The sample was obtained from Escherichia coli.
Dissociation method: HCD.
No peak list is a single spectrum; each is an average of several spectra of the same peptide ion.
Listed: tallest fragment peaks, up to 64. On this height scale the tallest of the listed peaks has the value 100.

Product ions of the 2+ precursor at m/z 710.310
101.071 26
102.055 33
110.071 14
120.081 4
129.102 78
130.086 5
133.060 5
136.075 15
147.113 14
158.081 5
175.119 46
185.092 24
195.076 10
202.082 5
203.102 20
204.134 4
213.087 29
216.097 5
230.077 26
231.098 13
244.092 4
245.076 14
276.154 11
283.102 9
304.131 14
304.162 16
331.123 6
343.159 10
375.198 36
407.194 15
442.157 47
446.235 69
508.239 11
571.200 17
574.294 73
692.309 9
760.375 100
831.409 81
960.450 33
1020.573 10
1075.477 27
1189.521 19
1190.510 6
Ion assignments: y1 +R at 175.12 | y2 +E at 304.16 | y3 +A at 375.20 | y4 +A at 446.24 | y5 +Q at 574.29 | y6 +W at 760.38 | y7 +A at 831.41 | y8 +E at 960.45 | y9 +D at 1075.48 | y10 +N at 1189.52 | b2 +ET at 231.10 | b2-H2O at 213.09 | b4-H2O at 442.16 | b5-H2O at 571.20 | a1 at 102.06 | a2 at 203.10 | int ND-CO at 202.08 | int TN at 216.10 | int ND at 230.08 | int DE at 245.08 | int TND at 331.12 | Imm-Q at 101.07 | y10 isotope at 1190.51
Interpretation: ETNDEAWQAAER [near certain]
Modified residues: none
Formula: C58H86N18O24
Share of listed intensity explained: 73%
Organism: Escherichia coli
Residues the ladder does not order: E1-T2